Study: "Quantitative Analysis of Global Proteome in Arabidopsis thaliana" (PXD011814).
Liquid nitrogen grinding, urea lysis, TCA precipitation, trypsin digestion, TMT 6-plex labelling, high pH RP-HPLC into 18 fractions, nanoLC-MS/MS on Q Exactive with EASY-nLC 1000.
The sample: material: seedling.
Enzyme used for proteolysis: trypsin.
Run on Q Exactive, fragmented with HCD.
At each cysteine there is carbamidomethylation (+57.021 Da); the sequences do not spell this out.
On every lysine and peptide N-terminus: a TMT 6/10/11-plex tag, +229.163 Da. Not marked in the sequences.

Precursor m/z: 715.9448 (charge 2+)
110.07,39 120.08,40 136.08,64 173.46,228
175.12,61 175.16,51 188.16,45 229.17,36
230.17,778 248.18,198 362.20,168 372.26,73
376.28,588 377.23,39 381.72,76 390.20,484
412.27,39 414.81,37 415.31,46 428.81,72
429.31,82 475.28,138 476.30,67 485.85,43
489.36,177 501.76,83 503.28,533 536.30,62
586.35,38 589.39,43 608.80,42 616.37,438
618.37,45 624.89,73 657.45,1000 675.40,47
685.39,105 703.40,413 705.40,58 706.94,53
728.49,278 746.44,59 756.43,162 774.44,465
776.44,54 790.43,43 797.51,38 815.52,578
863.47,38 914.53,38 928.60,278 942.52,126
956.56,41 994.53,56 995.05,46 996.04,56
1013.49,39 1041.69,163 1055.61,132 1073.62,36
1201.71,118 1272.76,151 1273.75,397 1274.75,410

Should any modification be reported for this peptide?
No modification to report.

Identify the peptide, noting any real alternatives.
CLISAPALK
Conf.: near certain, 99%

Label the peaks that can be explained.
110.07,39 [unassigned] 120.08,40 [unassigned] 136.08,64 [unassigned] 173.46,228 [unassigned]
175.12,61 [unassigned] 175.16,51 [unassigned] 188.16,45 [unassigned] 229.17,36 [unassigned]
230.17,778 [whole tag] 248.18,198 [unassigned] 362.20,168 [a1] 372.26,73 [unassigned]
376.28,588 [y1] 377.23,39 [unassigned] 381.72,76 [unassigned] 390.20,484 [b1]
412.27,39 [unassigned] 414.81,37 [unassigned] 415.31,46 [unassigned] 428.81,72 [unassigned]
429.31,82 [unassigned] 475.28,138 [a2] 476.30,67 [unassigned] 485.85,43 [unassigned]
489.36,177 [y2] 501.76,83 [unassigned] 503.28,533 [b2] 536.30,62 [unassigned]
586.35,38 [unassigned] 589.39,43 [unassigned] 608.80,42 [unassigned] 616.37,438 [b3]
618.37,45 [unassigned] 624.89,73 [unassigned] 657.45,1000 [y4] 675.40,47 [a4]
685.39,105 [b4-H2O] 703.40,413 [b4] 705.40,58 [unassigned] 706.94,53 [p-H2O²⁺]
728.49,278 [y5] 746.44,59 [a5] 756.43,162 [b5-H2O] 774.44,465 [b5]
776.44,54 [unassigned] 790.43,43 [unassigned] 797.51,38 [y6-H2O] 815.52,578 [y6]
863.47,38 [unassigned] 914.53,38 [a7] 928.60,278 [y7] 942.52,126 [b7]
956.56,41 [unassigned] 994.53,56 [unassigned] 995.05,46 [unassigned] 996.04,56 [unassigned]
1013.49,39 [unassigned] 1041.69,163 [y8] 1055.61,132 [b8] 1073.62,36 [unassigned]
1201.71,118 [unassigned] 1272.76,151 [unassigned] 1273.75,397 [unassigned] 1274.75,410 [unassigned]

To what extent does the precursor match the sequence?
Error +1.3 ppm vs. calculated m/z 715.9439.

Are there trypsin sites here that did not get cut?
None were missed.

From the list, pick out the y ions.
y1, y2, y4, y5, y6, y7 and y8.

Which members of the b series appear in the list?
b1, b2, b3, b4, b5, b7 and b8.